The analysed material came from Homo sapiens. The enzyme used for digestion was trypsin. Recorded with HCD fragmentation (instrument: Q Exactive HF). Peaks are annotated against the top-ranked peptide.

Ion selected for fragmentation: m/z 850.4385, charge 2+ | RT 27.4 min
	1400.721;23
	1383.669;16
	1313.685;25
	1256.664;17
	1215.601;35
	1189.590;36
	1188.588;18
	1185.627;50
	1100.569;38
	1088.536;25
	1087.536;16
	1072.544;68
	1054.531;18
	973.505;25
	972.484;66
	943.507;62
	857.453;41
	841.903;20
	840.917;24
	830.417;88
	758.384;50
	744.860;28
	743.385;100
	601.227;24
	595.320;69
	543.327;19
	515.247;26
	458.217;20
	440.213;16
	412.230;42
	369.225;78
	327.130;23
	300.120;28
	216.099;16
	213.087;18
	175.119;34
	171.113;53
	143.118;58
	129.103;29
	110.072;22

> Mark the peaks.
[(412.230, "y3"), (743.385, "y6"), (830.417, "y7"), (943.507, "y8"), (1072.544, "y9"), (1185.627, "y10"), (1256.664, "y11"), (1313.685, "y12"), (1400.721, "y13"), (171.113, "b2"), (515.247, "b6"), (129.103, "y1-H2O"), (143.118, "a2"), (216.099, "internal-SGA"), (110.072, "imm. H")]

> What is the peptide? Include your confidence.
AVESGALELSPSFHQK (almost certain)

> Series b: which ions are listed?
b2 and b6.

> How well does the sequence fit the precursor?
The m/z should be 850.4361 in theory, so the error is +2.8 ppm.

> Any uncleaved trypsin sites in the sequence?
Count: 0.